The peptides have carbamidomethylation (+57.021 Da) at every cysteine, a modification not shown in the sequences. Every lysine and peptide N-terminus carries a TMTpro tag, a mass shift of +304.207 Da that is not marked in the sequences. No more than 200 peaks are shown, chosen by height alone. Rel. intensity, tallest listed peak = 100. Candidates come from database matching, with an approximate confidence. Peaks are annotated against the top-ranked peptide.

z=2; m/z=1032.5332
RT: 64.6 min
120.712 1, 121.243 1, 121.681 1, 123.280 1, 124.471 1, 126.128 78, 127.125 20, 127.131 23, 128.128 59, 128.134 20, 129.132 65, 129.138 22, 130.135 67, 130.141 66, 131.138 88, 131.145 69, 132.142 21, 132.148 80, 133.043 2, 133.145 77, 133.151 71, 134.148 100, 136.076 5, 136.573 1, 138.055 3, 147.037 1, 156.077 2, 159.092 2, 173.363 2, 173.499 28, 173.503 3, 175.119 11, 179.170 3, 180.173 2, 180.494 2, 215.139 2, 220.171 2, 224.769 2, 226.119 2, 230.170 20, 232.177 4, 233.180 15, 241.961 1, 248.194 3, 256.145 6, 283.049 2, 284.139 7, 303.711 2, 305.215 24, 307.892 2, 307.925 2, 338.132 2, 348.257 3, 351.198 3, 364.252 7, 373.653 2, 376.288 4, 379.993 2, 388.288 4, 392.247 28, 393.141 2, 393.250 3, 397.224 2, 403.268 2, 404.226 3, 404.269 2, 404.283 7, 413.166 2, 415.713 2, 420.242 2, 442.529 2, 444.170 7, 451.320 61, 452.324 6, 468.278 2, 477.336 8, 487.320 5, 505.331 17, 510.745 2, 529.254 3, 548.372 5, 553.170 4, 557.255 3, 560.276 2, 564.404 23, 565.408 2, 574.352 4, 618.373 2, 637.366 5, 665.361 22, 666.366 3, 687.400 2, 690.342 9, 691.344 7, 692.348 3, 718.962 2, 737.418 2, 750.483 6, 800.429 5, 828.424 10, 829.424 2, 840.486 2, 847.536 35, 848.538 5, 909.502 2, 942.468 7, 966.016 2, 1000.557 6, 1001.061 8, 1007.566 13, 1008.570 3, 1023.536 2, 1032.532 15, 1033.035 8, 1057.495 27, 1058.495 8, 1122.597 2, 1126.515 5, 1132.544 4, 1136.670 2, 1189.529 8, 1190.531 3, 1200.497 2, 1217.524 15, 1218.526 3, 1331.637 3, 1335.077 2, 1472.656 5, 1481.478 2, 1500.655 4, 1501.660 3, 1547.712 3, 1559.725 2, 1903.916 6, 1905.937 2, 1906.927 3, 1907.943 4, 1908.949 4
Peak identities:
451.320 y1
564.404 y2
750.483 y3
847.536 y4
1007.566 y5
1122.597 y6
1559.725 y9
392.247 b1
505.331 b2
665.361 b3
828.424 b4
942.468 b5
1057.495 b6
1217.524 b7
1500.655 b9
487.320 b2-H2O
1200.497 b7-NH3
364.252 a1
477.336 a2
637.366 a3
800.429 a4
1189.529 a7
1472.656 a9
1032.532 p^2+
256.145 internal PW-CO
284.139 internal PW
393.141 internal YND
397.224 internal PWI
444.170 internal CPW
553.170 internal CYND
557.255 internal CPWI
133.043 imm(C(cam))
136.076 imm(Y)
159.092 imm(W)
305.215 tag ion
126.128 reporter
127.125 reporter
127.131 reporter
128.128 reporter
128.134 reporter
129.132 reporter
129.138 reporter
130.135 reporter
130.141 reporter
131.138 reporter
131.145 reporter
132.142 reporter
132.148 reporter
133.145 reporter
133.151 reporter
134.148 reporter
393.250 b1 M+1
452.324 y1 M+1
565.408 y2 M+1
666.366 b3 M+1
829.424 b4 M+1
848.538 y4 M+1
1008.570 y5 M+1
1033.035 p^2+ M+1
1058.495 b6 M+1
1190.531 a7 M+1
1218.526 b7 M+1
1501.660 b9 M+1
ID: SLCYNDCPWIK
Assignment confidence: 99%
Alternative assignments: n/a
Mods: only the fixed ones
Elemental formula: C80[13C]14H144N18[15N]4O25S2
Share of listed intensity explained: 84%
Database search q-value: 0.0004
Source protein: Sacsin (Sacs, D4A1D3)
Species: Rattus norvegicus
Precursor neutral mass: 2063.052 Da

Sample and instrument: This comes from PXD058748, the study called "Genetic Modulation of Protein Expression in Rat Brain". The sample material stems from Rattus norvegicus. Conditions of this sample: material: whole brain. Digest: trypsin. The fragmentation method was HCD, and the measurements were made on Orbitrap Fusion.